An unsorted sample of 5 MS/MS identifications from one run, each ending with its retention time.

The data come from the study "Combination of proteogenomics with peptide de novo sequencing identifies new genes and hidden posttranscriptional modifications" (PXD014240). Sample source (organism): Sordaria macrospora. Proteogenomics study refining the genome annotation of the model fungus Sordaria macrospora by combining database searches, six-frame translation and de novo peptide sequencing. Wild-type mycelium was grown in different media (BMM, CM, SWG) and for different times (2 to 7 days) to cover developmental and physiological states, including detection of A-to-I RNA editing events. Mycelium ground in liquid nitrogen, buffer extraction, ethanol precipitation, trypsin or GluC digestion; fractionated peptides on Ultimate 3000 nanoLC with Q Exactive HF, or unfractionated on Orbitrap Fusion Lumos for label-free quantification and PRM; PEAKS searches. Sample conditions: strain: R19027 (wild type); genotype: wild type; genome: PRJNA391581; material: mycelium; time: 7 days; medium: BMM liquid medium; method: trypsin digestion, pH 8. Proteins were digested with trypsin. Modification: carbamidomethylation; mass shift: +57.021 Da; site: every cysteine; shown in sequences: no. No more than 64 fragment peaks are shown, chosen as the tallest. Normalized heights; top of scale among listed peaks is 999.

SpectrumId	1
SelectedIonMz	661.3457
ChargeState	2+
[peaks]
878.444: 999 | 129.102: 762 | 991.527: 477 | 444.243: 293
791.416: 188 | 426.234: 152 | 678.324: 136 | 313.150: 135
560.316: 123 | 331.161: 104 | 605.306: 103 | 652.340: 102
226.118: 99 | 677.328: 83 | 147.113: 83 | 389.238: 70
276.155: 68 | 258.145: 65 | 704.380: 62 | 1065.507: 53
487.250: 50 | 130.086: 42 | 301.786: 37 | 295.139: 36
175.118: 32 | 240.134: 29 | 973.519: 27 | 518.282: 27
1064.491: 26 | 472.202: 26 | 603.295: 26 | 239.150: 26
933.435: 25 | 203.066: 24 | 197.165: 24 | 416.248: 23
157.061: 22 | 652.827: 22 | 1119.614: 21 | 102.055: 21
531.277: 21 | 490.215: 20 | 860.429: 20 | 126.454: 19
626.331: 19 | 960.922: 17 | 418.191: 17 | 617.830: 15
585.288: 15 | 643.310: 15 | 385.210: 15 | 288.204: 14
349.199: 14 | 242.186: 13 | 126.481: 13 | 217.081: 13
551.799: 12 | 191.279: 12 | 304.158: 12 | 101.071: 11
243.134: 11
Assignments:
y1	147.113
y2	276.155
y3	389.238
y4	518.282
y5	605.306
y6	704.380
y7	791.416
y8	878.444
y9	991.527
y10	1119.614
y10++	560.316
y11++	617.830
b2	203.066
b3	331.161
b4	444.243
b5	531.277
y1-H2O	129.102
y1-NH3	130.086
y2-H2O	258.145
y8-H2O	860.429
y9-H2O	973.519
y10-NH3++	551.799
b3-H2O	313.150
b4-H2O	426.234
a4	416.248
precursor-H2O++	652.340
precursor-NH3++	652.827
internal-SE	217.081
internal-KI	242.186
internal-EL	243.134
imm. E	102.055
Sequence: SDKISSVSELEK
Posterior probability: 99%
Other contenders: none close
RT: 19.8 min

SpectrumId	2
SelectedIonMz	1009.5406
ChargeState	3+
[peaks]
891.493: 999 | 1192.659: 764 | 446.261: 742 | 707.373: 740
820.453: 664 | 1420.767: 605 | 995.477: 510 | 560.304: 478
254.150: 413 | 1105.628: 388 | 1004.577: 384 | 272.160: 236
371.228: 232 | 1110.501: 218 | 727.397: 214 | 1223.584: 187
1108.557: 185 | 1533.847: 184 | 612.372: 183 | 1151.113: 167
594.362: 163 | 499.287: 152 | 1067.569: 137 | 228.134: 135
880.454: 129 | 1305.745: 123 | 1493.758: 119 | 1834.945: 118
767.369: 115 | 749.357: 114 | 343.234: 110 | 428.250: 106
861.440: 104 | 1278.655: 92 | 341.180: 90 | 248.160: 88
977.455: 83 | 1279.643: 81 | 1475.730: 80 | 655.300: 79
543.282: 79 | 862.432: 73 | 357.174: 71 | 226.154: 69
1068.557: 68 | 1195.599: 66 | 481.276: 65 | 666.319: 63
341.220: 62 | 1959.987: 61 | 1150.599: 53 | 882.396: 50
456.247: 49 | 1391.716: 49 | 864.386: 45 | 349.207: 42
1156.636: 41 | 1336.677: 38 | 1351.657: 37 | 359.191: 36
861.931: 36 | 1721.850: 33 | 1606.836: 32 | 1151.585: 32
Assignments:
y2	248.160
y3	349.207
y4	446.261
y5	560.304
y6	707.373
y7	820.453
y8	891.493
y9	1004.577
y10	1105.628
y11	1192.659
y12	1305.745
y13	1420.767
y14	1533.847
y21++	1150.599
b3	272.160
b4	371.228
b5	499.287
b6	612.372
b7	727.397
b10	1067.569
b12	1278.655
b14	1493.758
b15	1606.836
b16	1721.850
b16++	861.440
b17	1834.945
b20++	1068.557
y4-H2O	428.250
y5-NH3	543.282
b3-H2O	254.150
b5-H2O	481.276
b6-H2O	594.362
b14-H2O	1475.730
a4	343.234
internal-PK	226.154
internal-VQ	228.134
internal-DPK	341.180
internal-IVQ	341.220
internal-QID	357.174
internal-VQID	456.247
internal-PNNTID	655.300
internal-PKDPNN	666.319
Sequence: GTIVQIDPKDPNNTIDISTLALFNPTTK
Posterior probability: 99%
Other contenders: none close
RT: 89.0 min

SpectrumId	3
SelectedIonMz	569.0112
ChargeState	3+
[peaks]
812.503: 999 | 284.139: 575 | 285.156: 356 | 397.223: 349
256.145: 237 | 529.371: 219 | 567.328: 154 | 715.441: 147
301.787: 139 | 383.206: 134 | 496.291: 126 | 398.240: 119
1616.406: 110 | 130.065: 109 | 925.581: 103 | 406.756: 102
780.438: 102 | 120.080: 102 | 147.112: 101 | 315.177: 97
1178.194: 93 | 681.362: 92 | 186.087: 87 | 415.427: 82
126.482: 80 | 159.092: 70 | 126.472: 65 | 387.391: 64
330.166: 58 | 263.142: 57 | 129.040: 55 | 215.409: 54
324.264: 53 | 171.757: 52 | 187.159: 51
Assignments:
y1	147.112
y5	529.371
y6	715.441
y7	812.503
y7++	406.756
y8	925.581
b2	186.087
b3	285.156
b4	398.240
b6	681.362
b7	780.438
internal-PW-CO	256.145
internal-PW	284.139
internal-PWV	383.206
internal-LPW	397.223
internal-VLPW	496.291
internal-PWLVA	567.328
imm. W	159.092
Sequence: NAVLPWVLPWLVAVK
Posterior probability: 99%
Other contenders: none close
RT: 119.4 min

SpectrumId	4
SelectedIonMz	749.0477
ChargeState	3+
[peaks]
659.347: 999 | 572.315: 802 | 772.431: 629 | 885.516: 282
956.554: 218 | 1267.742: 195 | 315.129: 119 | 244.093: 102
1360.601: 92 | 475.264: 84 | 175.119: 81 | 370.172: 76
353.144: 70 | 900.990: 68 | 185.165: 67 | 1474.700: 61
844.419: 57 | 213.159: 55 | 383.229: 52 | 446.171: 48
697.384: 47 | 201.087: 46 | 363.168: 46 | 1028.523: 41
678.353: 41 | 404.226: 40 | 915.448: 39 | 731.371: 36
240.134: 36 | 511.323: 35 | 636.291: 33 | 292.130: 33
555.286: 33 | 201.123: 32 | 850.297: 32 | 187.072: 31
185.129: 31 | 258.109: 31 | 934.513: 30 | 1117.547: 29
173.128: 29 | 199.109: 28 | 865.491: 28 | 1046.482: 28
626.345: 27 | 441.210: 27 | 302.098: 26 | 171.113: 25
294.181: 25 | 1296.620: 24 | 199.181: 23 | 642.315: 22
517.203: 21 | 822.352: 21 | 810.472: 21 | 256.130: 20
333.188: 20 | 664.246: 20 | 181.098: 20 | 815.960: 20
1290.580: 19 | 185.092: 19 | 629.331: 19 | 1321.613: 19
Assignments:
y1	175.119
y3	333.188
y4	404.226
y5	475.264
y6	572.315
y7	659.347
y8	772.431
y9	885.516
y10	956.554
y13	1267.742
b3	244.093
b4	315.129
b5	446.171
b6	517.203
b7	664.246
y6-NH3	555.286
y7-NH3	642.315
b13-H2O++	636.291
b14-CH4SO	1296.620
internal-PT-CO	171.113
internal-IS-CO	173.128
internal-PT-H2O	181.098
internal-SP	185.092
internal-LA	185.129
internal-GE	187.072
internal-PT	199.109
internal-EA	201.087
internal-IS	201.123
internal-PAA	240.134
internal-SPA	256.130
internal-GEA	258.109
internal-PTLA	383.229
Sequence: GGEAMAM(ox)GEKPTLALISPAASAR
Posterior probability: 98%
Other contenders: none close
RT: 51.7 min

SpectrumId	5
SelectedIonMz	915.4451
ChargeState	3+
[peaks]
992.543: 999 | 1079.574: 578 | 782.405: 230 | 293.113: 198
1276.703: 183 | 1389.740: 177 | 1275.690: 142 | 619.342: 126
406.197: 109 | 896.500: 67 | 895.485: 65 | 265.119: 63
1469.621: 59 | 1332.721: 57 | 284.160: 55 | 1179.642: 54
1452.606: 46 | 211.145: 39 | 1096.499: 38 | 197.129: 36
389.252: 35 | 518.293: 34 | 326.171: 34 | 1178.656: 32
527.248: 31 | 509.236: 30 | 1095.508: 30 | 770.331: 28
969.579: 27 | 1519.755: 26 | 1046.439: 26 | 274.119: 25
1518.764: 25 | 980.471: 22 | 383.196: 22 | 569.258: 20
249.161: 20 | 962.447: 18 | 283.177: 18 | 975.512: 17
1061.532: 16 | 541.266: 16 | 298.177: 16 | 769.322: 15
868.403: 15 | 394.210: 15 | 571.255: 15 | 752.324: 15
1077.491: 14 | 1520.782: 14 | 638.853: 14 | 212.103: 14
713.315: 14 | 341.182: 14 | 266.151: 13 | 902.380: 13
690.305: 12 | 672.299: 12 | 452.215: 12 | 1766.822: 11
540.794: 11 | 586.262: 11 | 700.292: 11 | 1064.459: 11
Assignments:
y3	389.252
y4	518.293
y5	619.342
y6	782.405
y7	895.485
y8	992.543
y9	1079.574
y10	1178.656
y11	1275.690
y12	1332.721
y13	1389.740
y14	1518.764
b2	293.113
b3	406.197
b4	569.258
b6	713.315
b7	770.331
b9	980.471
b10	1095.508
b14	1469.621
y6-NH3++	383.196
y8-NH3	975.512
b7-H2O	752.324
b9-H2O	962.447
b10-H2O	1077.491
a2	265.119
a4	541.266
internal-PV	197.129
internal-PL	211.145
internal-GGP	212.103
internal-PVS-H2O	266.151
internal-PVS	284.160
internal-SPL	298.177
internal-PLD	326.171
internal-GPVS	341.182
y11 isotope	1276.703
y14 isotope	1519.755
Sequence: YELYGSGPLDMEGGPVSPLYTETLR
Posterior probability: 99%
Other contenders: none close
RT: 88.0 min